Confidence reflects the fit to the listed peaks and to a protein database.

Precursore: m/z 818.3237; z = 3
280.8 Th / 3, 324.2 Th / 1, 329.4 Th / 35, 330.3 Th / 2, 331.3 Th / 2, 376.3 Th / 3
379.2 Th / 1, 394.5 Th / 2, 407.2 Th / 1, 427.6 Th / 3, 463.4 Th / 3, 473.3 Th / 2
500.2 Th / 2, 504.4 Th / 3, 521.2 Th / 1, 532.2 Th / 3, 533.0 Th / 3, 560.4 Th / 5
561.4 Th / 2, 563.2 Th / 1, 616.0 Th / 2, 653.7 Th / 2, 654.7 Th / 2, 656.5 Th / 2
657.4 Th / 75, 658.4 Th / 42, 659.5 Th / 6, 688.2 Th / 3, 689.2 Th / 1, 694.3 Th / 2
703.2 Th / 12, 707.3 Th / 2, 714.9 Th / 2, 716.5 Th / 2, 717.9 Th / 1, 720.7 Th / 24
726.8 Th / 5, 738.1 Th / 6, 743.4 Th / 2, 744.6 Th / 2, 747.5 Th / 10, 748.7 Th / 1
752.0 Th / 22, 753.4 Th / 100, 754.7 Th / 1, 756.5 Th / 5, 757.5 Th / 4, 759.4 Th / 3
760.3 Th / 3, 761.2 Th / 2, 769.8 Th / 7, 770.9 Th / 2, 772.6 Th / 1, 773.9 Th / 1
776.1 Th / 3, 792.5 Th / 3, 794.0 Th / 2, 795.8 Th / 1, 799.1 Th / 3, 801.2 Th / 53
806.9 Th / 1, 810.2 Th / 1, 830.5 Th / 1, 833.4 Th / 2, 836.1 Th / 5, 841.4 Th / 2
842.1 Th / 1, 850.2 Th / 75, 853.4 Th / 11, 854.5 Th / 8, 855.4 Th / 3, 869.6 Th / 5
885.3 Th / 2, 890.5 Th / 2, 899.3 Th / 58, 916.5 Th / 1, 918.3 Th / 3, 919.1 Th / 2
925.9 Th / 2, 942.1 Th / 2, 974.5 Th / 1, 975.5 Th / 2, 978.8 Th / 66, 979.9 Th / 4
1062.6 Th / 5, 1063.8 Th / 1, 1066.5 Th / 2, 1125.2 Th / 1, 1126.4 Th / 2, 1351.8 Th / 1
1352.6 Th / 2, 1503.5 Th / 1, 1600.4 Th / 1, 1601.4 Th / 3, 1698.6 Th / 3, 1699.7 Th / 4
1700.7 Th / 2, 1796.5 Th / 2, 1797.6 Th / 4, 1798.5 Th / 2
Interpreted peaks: -
Proposed peptides: unassigned
Observed mass: 2451.949 Da

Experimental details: The sample analysed here came from Homo sapiens. Recorded for this sample: strain: HEK293T; material: cells; extract: phosphopeptide enrichment (Fe-NTA); fraction: 3. The digest was prepared with trypsin. These are CID spectra acquired on Orbitrap Fusion Lumos. Expect fragment mass errors of up to 0.5 m/z.